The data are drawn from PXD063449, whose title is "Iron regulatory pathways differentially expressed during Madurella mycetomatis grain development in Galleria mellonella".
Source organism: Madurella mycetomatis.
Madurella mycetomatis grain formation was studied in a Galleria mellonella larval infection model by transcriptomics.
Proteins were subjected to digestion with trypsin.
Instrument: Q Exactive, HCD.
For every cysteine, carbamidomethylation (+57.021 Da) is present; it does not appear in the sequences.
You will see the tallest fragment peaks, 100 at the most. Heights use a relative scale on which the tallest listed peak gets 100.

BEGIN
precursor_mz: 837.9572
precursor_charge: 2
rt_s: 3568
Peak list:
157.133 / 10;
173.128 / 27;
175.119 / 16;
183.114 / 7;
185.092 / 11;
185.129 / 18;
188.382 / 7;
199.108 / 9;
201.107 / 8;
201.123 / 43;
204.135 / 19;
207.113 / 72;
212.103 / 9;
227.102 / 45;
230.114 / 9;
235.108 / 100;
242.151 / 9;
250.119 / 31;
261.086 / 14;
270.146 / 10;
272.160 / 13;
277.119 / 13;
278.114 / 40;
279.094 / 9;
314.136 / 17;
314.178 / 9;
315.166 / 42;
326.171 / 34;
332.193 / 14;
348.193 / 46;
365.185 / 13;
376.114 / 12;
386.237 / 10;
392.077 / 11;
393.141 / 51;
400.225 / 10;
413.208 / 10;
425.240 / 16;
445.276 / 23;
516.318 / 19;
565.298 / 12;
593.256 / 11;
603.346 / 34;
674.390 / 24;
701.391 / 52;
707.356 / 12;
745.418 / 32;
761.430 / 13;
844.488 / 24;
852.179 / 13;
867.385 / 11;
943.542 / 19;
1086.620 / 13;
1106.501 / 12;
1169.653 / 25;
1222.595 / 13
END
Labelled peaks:
y2	204.14
y3	332.19
y4	445.28
y5	516.32
y6	603.35
y7	674.39
y8	745.42
y9	844.49
y10	943.54
y12	1169.65
b2	235.11
b3	348.19
y3-NH3	315.17
a2	207.11
int(LA-CO)	157.13
int(SP)	185.09
int(LA)	185.13
int(PE-CO)	199.11
int(AAS-H2O)	212.10
int(PE)	227.10
int(AAS)	230.11
int(LQ)	242.15
int(LAS)	272.16
int(SPE)	314.14
int(PEV)	326.17
int(PEVV)	425.24
Top candidate: AYLASPEVVAASALQGK (0.99)
Formula: C75H123N19O24; Explained intensity: 58%; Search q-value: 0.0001; Protein's organism: Madurella mycetomatis; Precursor neutral mass: 1673.900 Da; Residues whose order the peaks leave open: A1-Y2, A4-S5, P6-E7, G16-K17